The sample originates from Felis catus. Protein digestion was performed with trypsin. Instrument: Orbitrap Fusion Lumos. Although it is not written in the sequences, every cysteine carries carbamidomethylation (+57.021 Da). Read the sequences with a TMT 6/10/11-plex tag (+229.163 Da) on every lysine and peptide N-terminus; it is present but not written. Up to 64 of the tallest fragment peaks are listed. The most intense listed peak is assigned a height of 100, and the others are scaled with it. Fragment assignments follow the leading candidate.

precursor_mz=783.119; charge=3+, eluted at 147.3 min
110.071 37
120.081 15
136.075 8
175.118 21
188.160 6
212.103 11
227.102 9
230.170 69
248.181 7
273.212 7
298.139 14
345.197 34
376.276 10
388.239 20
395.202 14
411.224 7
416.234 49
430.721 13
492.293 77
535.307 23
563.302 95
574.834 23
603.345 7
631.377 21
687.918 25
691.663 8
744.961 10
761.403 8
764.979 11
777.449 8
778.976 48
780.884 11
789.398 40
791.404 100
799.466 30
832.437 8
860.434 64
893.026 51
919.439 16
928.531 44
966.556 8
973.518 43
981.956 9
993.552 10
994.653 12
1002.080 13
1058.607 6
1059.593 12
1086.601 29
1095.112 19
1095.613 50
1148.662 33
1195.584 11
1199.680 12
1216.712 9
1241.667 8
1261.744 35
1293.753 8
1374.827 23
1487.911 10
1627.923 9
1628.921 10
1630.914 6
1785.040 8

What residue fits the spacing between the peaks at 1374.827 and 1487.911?
Gap 113.084: leucine or isoleucine (L/I), residue mass 113.084.

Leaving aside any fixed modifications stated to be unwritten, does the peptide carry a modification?
Nope.

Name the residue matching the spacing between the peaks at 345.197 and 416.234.
Observed difference: 71.037. Matching residue: alanine (A). Residue mass: 71.037.

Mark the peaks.
791.404	y7
563.302	b3
492.293	y4
230.170	cleaved tag
860.434	b6
893.026	y14++
416.234	b2
778.976	b10++
928.531	b13++
973.518	b7
789.398	b5
1261.744	y9
345.197	b1
1148.662	y8
1086.601	b8
687.918	y10++
1374.827	y10
535.307	a3
574.834	y8++
175.118	y1
631.377	y9++
388.239	a2
120.081	F immonium
298.139	internal PEA
1002.080	y16++
1199.680	b9
1487.911	y11
227.102	internal PE
966.556	y15++
832.437	a6
1785.040	y14
777.449	prec-NH3+++
761.403	a5
411.224	internal PEAI
1058.607	b15++

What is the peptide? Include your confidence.
DAFPEAIIIKPSDIFGR
Confidence: 99%